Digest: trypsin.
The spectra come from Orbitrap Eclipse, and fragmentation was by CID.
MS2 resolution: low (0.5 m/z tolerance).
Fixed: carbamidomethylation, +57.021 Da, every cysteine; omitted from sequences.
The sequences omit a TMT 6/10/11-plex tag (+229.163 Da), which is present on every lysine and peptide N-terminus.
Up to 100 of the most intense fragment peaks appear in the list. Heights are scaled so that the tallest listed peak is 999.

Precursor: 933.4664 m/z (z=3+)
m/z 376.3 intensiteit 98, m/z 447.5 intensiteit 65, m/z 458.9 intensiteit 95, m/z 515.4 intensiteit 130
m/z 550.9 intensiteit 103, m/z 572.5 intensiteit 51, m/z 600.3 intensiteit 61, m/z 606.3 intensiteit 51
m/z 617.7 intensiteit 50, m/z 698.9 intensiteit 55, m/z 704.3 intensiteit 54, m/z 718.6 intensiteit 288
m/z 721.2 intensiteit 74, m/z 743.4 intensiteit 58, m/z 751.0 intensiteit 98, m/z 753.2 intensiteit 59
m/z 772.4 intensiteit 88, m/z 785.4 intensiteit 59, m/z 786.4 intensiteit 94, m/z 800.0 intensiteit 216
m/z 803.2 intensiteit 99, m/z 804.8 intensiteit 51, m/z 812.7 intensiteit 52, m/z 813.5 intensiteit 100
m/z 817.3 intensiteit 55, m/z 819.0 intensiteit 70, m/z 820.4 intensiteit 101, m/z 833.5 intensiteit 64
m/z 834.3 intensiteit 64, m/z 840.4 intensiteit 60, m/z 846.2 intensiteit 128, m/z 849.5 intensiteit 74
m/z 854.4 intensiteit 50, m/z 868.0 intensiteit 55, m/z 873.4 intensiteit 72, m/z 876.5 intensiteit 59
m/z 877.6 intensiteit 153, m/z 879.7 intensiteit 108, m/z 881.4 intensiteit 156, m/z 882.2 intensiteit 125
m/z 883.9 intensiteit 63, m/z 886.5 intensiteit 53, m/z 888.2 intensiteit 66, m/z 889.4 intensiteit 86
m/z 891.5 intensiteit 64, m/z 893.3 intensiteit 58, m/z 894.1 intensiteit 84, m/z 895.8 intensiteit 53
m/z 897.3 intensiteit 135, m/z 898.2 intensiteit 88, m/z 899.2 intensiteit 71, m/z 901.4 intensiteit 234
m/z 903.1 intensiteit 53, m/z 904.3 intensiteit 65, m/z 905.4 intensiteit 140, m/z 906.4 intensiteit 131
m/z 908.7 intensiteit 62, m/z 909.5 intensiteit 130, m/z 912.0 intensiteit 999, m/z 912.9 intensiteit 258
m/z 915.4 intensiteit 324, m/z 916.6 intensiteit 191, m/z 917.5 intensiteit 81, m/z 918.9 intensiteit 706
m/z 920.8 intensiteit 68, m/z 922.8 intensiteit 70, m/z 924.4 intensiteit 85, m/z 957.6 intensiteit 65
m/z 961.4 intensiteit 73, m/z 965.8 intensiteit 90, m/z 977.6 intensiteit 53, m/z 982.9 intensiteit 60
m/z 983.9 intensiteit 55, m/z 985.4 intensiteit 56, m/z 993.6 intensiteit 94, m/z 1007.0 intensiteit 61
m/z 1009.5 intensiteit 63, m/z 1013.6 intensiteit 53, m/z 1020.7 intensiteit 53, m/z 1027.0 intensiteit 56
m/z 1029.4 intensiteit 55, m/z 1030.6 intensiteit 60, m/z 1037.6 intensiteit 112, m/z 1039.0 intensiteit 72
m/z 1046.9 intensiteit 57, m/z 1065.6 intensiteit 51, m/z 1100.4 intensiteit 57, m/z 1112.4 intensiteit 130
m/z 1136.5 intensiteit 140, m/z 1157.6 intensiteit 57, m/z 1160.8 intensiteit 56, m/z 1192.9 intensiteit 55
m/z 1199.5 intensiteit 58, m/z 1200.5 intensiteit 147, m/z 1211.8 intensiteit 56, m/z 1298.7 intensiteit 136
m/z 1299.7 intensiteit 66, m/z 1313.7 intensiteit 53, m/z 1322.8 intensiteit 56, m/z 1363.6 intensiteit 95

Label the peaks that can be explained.
m/z 376.3: y1 +K
m/z 877.6: y5
m/z 1037.6: y6 +C
m/z 1200.5: y7 +Y
m/z 1363.6: y8 +Y
m/z 751.0: y9++ +H
m/z 550.9: b10++
m/z 1298.7: b12 +VV
m/z 718.6: b13++ +H
m/z 881.4: b15++ +YY
m/z 800.0: b14++ or y19+++
m/z 1299.7: b12 M+1

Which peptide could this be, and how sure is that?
{"DGSDGAALLAVVHYYCPEQM[+15.9949]K": "confident"}

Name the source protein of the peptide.
Calmodulin-regulated spectrin-associated protein 1 (Camsap1, A2AHC3), residues 246 to 266.

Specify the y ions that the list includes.
y1, y5, y6, y7, y8 and y9.

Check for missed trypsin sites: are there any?
None present.